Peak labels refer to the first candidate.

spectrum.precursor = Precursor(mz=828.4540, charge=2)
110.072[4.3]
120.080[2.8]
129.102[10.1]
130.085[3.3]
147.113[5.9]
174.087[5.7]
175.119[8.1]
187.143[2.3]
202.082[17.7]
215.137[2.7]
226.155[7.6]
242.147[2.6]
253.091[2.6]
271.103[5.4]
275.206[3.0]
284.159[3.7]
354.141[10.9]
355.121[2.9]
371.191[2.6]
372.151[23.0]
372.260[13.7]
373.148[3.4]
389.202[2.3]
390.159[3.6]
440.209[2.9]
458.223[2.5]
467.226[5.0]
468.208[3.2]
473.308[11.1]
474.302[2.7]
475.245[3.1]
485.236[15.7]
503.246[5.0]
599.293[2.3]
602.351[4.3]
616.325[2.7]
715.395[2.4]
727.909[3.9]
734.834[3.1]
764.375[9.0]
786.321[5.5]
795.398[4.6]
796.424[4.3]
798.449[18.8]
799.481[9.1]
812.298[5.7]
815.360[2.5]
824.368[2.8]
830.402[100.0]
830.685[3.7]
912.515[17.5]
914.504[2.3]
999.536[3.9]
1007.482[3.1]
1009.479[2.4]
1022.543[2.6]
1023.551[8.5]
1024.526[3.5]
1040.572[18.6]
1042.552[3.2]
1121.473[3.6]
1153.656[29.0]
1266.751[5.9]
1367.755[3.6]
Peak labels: {"y1": 147.113, "y2": 275.206, "y3": 372.260, "y4": 473.308, "y5": 602.351, "y8": 912.515, "y9": 1040.572, "y10": 1153.656, "y11": 1266.751, "y13^2+": 727.909, "b2": 202.082, "b4": 390.159, "b5": 503.246, "b6": 616.325, "y1-18": 129.102, "y1-17": 130.085, "y9-17": 1023.551, "b3-18": 271.103, "b4-18": 372.151, "b5-18": 485.236, "a2": 174.087, "internal TI-28": 187.143, "internal TI": 215.137, "internal PK": 226.155, "internal IQ": 242.147, "internal SSTI": 389.202}
Proposed peptides:
* NSSTIIQNPVETPKK, almost certain, 99%
Modified residues: none | Formula: C71H122N20O25 | Theoretical neutral mass: 1654.8890 Da | Error: +2.7 ppm | Explained intensity: 47% | Backbone bonds with an ion: 10 of 14 | Neutral mass: 1654.893 Da

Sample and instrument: The sample comes from Homo sapiens. Proteins were cut into peptides with trypsin. Precursor fragmentation: HCD.